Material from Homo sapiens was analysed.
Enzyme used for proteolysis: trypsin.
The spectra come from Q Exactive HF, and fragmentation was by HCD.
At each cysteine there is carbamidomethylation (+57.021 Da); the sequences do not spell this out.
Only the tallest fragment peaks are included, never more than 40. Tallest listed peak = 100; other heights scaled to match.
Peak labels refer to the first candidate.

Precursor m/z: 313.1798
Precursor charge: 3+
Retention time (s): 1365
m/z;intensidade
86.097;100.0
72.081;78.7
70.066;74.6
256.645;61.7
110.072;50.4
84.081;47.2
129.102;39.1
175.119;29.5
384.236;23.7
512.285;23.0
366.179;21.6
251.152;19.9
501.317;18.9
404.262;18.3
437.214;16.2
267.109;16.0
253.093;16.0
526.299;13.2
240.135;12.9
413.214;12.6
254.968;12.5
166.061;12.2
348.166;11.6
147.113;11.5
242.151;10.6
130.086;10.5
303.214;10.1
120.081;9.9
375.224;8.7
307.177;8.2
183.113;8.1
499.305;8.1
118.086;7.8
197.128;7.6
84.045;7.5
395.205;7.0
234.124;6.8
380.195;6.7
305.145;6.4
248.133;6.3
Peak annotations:
86.097  immonium L/I
70.066  immonium P
110.072  immonium H
84.081  immonium K-NH3
175.119  y1
366.179  b3
501.317  y4
404.262  y3
437.214  b4
253.093  b2
348.166  b3-H2O
303.214  y2
307.177  prec-H2O+++
Best hit: HDLAPTKR
Posterior probability: 0.99
PTMs: none | Chemical formula: C40H68N14O12 | Precursor error: +3.7 ppm | Intensity explained: 48% | Backbone bonds with an ion: 6 of 7 | Protein: Leukocyte receptor cluster member 8 (LENG8, Q96PV6) | Location: 483-490 | Precursor neutral mass: 936.518 Da | Order taken from the database: H1-D2